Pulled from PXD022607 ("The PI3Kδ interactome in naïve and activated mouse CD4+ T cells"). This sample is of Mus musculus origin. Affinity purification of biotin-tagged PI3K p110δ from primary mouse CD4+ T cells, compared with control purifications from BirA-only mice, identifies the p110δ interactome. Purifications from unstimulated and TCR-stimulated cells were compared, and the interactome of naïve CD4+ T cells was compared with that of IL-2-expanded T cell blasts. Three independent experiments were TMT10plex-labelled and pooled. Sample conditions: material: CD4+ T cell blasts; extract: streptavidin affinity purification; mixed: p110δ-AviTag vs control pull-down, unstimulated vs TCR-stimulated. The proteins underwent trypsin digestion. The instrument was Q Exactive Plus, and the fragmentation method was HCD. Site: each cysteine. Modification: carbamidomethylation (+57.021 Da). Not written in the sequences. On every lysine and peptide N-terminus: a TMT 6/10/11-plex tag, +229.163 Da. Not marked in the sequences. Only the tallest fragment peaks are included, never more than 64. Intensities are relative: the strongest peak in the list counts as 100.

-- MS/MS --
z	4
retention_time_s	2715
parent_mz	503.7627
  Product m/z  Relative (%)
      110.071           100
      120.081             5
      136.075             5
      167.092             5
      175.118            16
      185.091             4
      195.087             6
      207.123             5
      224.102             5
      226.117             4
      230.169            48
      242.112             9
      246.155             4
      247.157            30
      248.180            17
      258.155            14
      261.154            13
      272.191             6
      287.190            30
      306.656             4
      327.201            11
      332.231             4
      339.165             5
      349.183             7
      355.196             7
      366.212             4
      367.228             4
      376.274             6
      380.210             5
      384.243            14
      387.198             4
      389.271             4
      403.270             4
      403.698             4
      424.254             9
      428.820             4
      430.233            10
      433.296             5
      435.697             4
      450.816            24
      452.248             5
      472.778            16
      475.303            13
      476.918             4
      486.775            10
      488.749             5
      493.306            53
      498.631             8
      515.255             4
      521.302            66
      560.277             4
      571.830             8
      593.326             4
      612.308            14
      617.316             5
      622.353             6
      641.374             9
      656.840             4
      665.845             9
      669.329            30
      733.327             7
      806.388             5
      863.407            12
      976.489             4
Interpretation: GPHPPSGLLGHGPQEM(+15.99)R [high, 99%]
Formula: C84[13C]4H139N26[15N]O25S
Matched intensity: 67%
Cleavages seen: 8 of 16
Protein match: pre-mRNA 3' end processing protein WDR33 (Wdr33, Q8K4P0)
Order taken from the database: P4-G7, L9-G10, G12-M16
Labelled peaks:
m/z 110.071: imm. H
m/z 167.092: int GH-CO
m/z 175.118: y1
m/z 185.091: int PS
m/z 195.087: int GH
m/z 224.102: int PSG-H2O
m/z 226.117: int PQ
m/z 230.169: whole tag
m/z 242.112: int PSG
m/z 258.155: y2-CH4SO
m/z 261.154: b3++
m/z 287.190: b1
m/z 339.165: int PPSG
m/z 355.196: int PSGL
m/z 384.243: b2
m/z 387.198: y3-CH4SO
m/z 403.698: y7-CH4SO++
m/z 430.233: b7++
m/z 435.697: y7++
m/z 452.248: int PPSGL
m/z 486.775: b8++
m/z 493.306: a3
m/z 515.255: y4-CH4SO
m/z 521.302: b3
m/z 571.830: b10++
m/z 612.308: y5-CH4SO
m/z 669.329: y6-CH4SO
m/z 733.327: y6
m/z 806.388: y15-NH3++
m/z 863.407: y8-CH4SO
m/z 976.489: y9-CH4SO